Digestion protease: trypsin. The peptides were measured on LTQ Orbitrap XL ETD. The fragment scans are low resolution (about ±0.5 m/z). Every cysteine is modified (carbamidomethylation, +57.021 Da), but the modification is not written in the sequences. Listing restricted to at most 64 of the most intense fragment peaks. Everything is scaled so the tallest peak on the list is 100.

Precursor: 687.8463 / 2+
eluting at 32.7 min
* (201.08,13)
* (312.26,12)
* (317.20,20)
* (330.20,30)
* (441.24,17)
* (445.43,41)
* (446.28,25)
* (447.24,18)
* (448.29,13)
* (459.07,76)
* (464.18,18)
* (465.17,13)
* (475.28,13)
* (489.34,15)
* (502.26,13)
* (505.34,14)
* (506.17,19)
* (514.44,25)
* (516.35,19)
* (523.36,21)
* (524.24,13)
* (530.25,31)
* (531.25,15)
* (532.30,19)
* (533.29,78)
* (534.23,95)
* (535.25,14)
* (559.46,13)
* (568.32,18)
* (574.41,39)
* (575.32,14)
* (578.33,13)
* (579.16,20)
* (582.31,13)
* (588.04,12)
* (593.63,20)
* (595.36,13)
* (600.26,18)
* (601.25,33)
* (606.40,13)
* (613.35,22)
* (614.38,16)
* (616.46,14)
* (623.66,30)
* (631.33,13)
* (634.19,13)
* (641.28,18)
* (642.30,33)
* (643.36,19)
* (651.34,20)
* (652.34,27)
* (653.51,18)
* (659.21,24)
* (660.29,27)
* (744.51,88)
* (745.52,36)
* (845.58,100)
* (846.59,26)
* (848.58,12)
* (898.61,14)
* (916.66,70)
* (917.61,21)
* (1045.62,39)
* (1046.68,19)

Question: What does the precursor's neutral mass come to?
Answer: 1373.678 Da, which is the difference m/z − 1.00728 multiplied by 2.

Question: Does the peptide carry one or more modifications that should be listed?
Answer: Yes, acetylation on the N-terminus.

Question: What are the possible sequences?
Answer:
1. [Acetyl]-SAEEATGLEAARK: confident, 99%

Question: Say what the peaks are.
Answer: [(845.58, "y8"), (744.51, "y7"), (459.07, "y9++"), (916.66, "y9"), (445.43, "y4"), (1045.62, "y10"), (574.41, "y5"), (745.52, "y7 isotope"), (530.25, "b5"), (330.20, "b3"), (846.59, "y8 isotope"), (613.35, "b6-H2O"), (523.36, "y10++"), (917.61, "y9 isotope"), (1046.68, "y10 isotope"), (441.24, "b4-H2O"), (898.61, "y9-H2O"), (575.32, "y5 isotope"), (201.08, "b2"), (502.26, "a5"), (631.33, "b6"), (588.04, "y11++"), (312.26, "b3-H2O")]

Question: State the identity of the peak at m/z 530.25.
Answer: m/z 530.25, ion b5, the first 5 residues (SAEEA), charge 1+.

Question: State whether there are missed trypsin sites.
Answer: The count is 1, after R12.